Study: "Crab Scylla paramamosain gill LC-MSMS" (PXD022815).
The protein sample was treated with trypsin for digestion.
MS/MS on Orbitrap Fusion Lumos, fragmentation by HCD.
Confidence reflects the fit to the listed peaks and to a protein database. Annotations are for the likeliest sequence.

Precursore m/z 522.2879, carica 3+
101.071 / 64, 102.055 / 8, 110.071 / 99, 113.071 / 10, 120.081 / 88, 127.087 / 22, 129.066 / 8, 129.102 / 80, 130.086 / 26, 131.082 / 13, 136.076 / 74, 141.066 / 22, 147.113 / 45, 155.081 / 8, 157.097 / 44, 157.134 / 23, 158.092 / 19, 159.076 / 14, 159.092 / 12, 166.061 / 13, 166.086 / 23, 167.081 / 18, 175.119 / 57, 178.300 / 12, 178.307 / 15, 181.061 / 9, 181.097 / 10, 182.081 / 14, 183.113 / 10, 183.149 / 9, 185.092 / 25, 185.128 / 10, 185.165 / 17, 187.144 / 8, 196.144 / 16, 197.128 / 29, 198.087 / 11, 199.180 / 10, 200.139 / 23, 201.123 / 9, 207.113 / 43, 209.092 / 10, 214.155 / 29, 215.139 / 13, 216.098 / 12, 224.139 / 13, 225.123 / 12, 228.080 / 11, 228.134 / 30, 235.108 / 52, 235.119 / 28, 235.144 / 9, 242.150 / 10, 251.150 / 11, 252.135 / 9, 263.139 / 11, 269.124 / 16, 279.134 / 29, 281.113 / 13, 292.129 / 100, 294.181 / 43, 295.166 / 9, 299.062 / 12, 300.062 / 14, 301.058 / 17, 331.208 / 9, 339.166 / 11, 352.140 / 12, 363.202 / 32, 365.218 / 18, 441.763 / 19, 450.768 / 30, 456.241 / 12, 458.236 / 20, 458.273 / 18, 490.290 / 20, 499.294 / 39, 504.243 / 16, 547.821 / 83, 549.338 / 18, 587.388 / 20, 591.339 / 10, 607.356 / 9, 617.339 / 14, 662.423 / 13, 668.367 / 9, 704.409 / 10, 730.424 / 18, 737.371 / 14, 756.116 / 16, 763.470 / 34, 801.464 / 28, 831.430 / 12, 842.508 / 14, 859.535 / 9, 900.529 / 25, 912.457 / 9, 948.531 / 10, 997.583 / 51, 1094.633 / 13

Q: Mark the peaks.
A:
147.113	y1 +K
294.181	y2 +F
365.218	y3 +A
183.113	y3++
549.338	y5 +AL
662.423	y6 +I
763.470	y7 +T
900.529	y8 +H
450.768	y8++
997.583	y9 +P
499.294	y9++
1094.633	y10 +P
547.821	y10++
591.339	y11++ +S
159.076	b2 +AS
129.102	y1-H2O
130.086	y1-NH3
441.763	y8-H2O++
490.290	y9-H2O++
141.066	b2-H2O
269.124	b3-H2O
131.082	a2
617.339	int. PPHTIA
101.071	immonium Q
110.071	immonium H
120.081	immonium F

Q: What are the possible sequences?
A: ASQPSPPHTIALAFK (99%)

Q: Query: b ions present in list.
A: b2.

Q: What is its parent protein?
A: 5-formyltetrahydrofolate cyclo-ligase (O3P69_005631, A0AAW0U9N3), residues 57 to 71.